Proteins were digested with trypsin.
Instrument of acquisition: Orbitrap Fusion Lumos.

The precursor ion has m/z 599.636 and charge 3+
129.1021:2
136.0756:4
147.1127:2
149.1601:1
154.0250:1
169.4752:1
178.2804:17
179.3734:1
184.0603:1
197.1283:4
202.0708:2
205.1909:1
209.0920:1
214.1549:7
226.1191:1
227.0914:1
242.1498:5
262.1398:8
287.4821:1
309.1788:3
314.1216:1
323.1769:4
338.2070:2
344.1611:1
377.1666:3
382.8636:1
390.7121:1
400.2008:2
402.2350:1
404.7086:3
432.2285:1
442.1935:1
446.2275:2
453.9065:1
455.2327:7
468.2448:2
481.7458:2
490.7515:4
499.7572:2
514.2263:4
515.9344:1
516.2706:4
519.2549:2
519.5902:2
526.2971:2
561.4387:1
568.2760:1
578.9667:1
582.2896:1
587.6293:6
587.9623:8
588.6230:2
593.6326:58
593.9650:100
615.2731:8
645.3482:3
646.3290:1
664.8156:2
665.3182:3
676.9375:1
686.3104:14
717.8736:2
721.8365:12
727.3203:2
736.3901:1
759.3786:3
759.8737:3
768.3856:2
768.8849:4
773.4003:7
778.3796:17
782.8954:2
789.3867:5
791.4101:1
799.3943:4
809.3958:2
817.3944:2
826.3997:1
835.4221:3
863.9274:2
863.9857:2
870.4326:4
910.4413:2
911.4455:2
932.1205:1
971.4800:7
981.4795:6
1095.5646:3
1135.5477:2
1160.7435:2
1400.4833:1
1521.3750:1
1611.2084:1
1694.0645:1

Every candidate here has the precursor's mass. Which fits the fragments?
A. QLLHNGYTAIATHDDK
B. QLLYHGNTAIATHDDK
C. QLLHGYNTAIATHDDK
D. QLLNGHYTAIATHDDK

Result: D, QLLNGHYTAIATHDDK. b and y ions that find a matching peak: 15 for A, 15 for B, 15 for C and 17 for D.

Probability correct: 0.99
Fragment ions: 147.1127 y1 +K, 262.1398 y2 +D, 377.1666 y3 +D, 514.2263 y4 +H, 615.2731 y5 +T, 686.3104 y6 +A, 799.3943 y7 +I, 400.2008 y7^2, 870.4326 y8 +A, 971.4800 y9 +T, 664.8156 y12^2 +GHY, 721.8365 y13^2 +N, 778.3796 y14^2 +L, 519.2549 y14^3, 242.1498 b2 +QL, 526.2971 b5 +LNG, 499.7572 b9^2, 768.3856 b14^2, 129.1021 y1-H2O, 826.3997 y15-NH3^2, 338.2070 b3-NH3, 645.3482 b6-H2O, 646.3290 b6-NH3, 323.1769 b6-H2O^2, 809.3958 b7-NH3, 404.7086 b7-H2O^2, 910.4413 b8-NH3, 455.2327 b8-H2O^2, 981.4795 b9-NH3, 490.7515 b9-H2O^2, 759.3786 b14-H2O^2, 759.8737 b14-NH3^2, 214.1549 a2, 593.6326 parent-H2O^3, 593.9650 parent-NH3^3, 136.0756 immonium Y, 519.5902 y14^3 iso1, 665.3182 y12^2 iso1